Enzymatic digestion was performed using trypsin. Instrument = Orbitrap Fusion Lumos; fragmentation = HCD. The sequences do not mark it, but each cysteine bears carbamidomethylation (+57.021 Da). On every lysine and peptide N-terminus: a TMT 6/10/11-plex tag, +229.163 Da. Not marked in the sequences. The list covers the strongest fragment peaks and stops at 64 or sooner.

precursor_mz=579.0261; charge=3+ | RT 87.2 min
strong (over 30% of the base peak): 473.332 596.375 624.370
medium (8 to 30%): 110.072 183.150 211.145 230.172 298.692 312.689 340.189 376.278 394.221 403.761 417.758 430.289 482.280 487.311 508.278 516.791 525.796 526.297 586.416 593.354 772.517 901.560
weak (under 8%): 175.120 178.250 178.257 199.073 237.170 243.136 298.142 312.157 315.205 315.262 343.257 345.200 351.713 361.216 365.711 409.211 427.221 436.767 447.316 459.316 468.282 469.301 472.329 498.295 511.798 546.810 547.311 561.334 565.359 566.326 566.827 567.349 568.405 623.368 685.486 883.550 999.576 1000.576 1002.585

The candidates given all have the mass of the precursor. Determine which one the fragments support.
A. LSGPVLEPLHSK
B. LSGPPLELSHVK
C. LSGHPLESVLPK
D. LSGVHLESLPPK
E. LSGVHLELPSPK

Answer: C, LSGHPLESVLPK.

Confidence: 0.99
Annotated peaks: 110.07: imm H; 183.15: int. PL-CO; 211.15: int. PL; 230.17: whole tag; 237.17: y2^2+; 243.14: int. LE; 312.69: b4^2+; 315.26: a1; 340.19: int. PLE; 343.26: b1; 361.22: b5^2+; 376.28: y1; 417.76: b6^2+; 427.22: int. PLES; 430.29: b2; 459.32: a3; 469.30: b3-H2O; 473.33: y2; 482.28: b7^2+; 487.31: b3; 516.79: b8-H2O^2+; 525.80: b8^2+; 526.30: b8^2+ M+1; 566.33: b9-H2O^2+; 566.83: b9-H2O^2+ M+1; 568.41: y3-H2O; 586.42: y3; 596.38: a4; 624.37: b4; 685.49: y4; 772.52: y5; 883.55: y6-H2O; 901.56: y6